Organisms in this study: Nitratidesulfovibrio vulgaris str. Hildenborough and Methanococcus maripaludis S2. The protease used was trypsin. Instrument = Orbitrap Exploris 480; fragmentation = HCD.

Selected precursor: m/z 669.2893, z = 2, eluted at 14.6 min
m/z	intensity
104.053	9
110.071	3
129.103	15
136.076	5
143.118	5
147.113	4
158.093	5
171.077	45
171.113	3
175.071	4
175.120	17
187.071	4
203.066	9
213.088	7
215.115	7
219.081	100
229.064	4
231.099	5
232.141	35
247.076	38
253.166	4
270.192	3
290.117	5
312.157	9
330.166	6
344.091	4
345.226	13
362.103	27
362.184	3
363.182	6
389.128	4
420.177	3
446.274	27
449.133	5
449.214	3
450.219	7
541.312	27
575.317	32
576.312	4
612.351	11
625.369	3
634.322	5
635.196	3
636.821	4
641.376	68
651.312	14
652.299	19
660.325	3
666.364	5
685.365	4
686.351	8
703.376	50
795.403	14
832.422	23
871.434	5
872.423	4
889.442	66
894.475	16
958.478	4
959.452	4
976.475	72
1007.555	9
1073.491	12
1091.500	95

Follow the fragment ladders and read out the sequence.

Taking the precursor at m/z 669.2893 with its charge of 2+, we get a neutral mass of 1336.564 Da.

y ions in order from the C-terminus, measured from water plus a proton (19.018):
y1 175.120: +156.102 = R
y2 232.141: +57.021 = G
y3 345.226: +113.085 = L/I
y4 446.274: +101.048 = T
y5 575.317: +129.043 = E
y6 703.376: +128.059 = Q
y7 832.422: +129.046 = E
y8 889.442: +57.020 = G
y9 976.475: +87.033 = S
y10 1091.500: +115.025 = D
Difference between MH+ and the last y ion: 246.07 = possibly D + M (order not shown)

The b ions, taken from the N-terminus, build up from a proton (1.007):
b2 247.076: +246.069 = possibly D + M (order not shown)
b3 362.103: +115.027 = D
b4 449.133: +87.030 = S
b? 635.196: +186.063 = possibly W, or A + D, or E + G (order not shown)

Result: [246.069 Da]DSGEQETLGR, incomplete where a mass is shown. Leu and Ile weigh the same, so both are written L.

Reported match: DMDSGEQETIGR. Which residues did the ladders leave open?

246.069 Da is DM, whose residues add up to 246.067.
Whole peptide: calculated 1336.557 Da, measured 1336.564.

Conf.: very high, 99%
Assignments:
mz,ion
219.081,a2
1091.500,y10
976.475,y9
889.442,y8
703.376,y6
247.076,b2
232.141,y2
575.317,y5
362.103,b3
446.274,y4
832.422,y7
175.120,y1
345.226,y3
1073.491,y10-18
203.066,int(DS)
104.053,immonium M
686.351,y6-17
215.115,y2-17
871.434,y8-18
449.133,b4
143.118,int(IG-28)
158.093,y1-17
175.071,int(DS-28)
685.365,y6-18
344.091,b3-18
187.071,int(GE)
959.452,y9-17
229.064,b2-18
635.196,b6
171.113,int(IG)
Probable co-eluting peptide: ETVLVEYNNKK, 2+, precursor 668.86. Ions: y1 147.113, b2 231.099, b3 330.166, y5 666.364, y6 795.403, y7 894.475, y8 1007.555